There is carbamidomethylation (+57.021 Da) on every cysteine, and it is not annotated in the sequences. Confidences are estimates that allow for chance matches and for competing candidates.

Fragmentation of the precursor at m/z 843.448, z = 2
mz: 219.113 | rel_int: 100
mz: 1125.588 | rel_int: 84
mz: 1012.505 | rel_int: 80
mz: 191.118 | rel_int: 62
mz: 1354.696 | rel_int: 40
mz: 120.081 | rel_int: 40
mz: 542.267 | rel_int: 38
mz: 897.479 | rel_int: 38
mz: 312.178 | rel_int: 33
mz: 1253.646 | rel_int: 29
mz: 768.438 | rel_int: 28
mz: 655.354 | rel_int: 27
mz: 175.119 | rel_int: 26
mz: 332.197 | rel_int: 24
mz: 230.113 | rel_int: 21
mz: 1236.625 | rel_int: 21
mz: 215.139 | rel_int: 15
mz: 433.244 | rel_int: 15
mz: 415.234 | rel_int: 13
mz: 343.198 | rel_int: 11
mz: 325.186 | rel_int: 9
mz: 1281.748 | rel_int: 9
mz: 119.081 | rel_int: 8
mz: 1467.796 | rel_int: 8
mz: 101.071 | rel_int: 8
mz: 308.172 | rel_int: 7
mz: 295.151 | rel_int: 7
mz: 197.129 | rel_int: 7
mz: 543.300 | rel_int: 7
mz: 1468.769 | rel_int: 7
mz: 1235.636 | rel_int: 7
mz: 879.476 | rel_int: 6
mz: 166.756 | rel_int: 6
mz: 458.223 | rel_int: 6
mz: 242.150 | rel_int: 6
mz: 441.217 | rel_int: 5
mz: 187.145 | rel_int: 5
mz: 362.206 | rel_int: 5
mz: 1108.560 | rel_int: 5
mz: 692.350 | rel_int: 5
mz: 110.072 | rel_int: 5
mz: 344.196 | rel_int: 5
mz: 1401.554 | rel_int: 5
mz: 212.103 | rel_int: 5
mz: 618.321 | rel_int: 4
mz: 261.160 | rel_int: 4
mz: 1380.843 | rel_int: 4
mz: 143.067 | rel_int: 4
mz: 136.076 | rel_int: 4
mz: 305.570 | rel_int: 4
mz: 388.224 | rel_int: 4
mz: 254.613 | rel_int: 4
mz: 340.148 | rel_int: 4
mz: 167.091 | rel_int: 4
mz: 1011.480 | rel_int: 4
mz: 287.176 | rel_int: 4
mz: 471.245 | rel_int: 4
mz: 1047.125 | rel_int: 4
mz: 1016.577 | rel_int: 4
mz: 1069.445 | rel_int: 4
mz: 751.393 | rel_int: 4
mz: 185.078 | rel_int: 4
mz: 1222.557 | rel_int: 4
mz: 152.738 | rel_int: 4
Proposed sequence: AFLTQLDELLTEHR (99%)
Theoretical neutral mass: 1684.8784 Da
Residues the ladder does not order: A1-F2
Annotated peaks: {"175.119": "y1", "312.178": "y2", "441.217": "y3", "542.267": "y4", "655.354": "y5", "768.438": "y6", "897.479": "y7", "1012.505": "y8", "1125.588": "y9", "1253.646": "y10", "1354.696": "y11", "219.113": "b2", "332.197": "b3", "433.244": "b4", "295.151": "y2-NH3", "879.476": "y7-H2O", "1108.560": "y9-NH3", "1235.636": "y10-H2O", "1236.625": "y10-NH3", "618.321": "y10-H2O²⁺", "415.234": "b4-H2O", "191.118": "a2", "187.145": "int LT-CO", "197.129": "int LT-H2O", "212.103": "int TQ-H2O", "215.139": "int LT", "230.113": "int TQ", "242.150": "int QL", "261.160": "int FL", "325.186": "int LTQ-H2O", "343.198": "int LTQ", "344.196": "int FLT-H2O", "362.206": "int FLT", "458.223": "int TQLD", "471.245": "int LDEL", "101.071": "Q immonium", "110.072": "H immonium", "120.081": "F immonium"}

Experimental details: Source organism: Homo sapiens. Experimental condition: clinical group: histologically normal; time: adult; material: liver; extract: SDS-PAGE gel protein fractionation; method: gel fractionation, LTQ Orbitrap Velos; fraction: 13. The proteins underwent trypsin digestion. The peptide ions were fragmented by HCD.